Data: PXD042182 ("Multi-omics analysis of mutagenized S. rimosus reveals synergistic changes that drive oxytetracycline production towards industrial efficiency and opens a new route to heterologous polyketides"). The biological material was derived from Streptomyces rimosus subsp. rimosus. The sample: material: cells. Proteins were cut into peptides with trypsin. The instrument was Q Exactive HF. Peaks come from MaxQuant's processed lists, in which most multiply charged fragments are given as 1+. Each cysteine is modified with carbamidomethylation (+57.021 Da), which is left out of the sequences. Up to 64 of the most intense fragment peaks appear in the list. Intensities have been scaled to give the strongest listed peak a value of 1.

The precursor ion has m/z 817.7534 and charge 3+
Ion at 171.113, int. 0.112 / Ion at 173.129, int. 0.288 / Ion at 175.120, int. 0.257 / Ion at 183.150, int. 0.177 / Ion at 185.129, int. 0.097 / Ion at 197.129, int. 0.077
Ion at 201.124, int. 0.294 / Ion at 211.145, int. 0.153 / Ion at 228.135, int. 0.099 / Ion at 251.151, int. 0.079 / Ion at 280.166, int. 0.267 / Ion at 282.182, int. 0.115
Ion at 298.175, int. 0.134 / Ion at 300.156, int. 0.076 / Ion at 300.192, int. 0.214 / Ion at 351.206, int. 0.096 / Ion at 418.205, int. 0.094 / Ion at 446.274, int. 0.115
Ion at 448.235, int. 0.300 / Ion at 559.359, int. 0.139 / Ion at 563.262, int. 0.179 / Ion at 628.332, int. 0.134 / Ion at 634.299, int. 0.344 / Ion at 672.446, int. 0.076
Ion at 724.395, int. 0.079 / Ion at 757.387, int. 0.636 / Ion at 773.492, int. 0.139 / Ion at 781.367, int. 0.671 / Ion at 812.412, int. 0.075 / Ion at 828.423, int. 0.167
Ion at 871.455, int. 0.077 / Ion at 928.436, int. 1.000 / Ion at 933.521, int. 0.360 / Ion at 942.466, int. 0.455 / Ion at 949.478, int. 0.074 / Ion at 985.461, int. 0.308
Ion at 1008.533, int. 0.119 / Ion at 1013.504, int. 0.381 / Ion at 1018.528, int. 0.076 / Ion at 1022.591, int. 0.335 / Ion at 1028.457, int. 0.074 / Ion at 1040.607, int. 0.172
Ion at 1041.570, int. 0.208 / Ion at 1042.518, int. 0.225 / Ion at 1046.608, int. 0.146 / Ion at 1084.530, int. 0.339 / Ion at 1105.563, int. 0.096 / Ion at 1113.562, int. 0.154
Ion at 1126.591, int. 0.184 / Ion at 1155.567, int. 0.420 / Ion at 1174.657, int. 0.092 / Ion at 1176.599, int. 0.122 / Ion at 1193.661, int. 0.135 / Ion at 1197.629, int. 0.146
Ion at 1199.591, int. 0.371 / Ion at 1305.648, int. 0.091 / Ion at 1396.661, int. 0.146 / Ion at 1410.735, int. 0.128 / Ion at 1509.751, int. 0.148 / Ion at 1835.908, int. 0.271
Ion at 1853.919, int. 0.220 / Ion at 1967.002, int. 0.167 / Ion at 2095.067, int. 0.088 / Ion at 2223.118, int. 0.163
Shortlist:
#1 AGVQDEGSQLVAVALANAPLEGADR: firm
Theoretical neutral mass: 2450.2401 Da; Matched intensity: 28%; Bonds covered: 12 of 24; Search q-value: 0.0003; Species: Streptomyces rimosus; Observed mass: 2450.238 Da
What each peak is:
y7 757.387
y9 942.466
b12 1155.567
y10 1013.504
b11 1084.530
b10 985.461
y1 175.120
y11 1126.591
y8 828.423
y12 1197.629
APL internal 282.182
b3 228.135
y4 418.205
LEG internal 300.156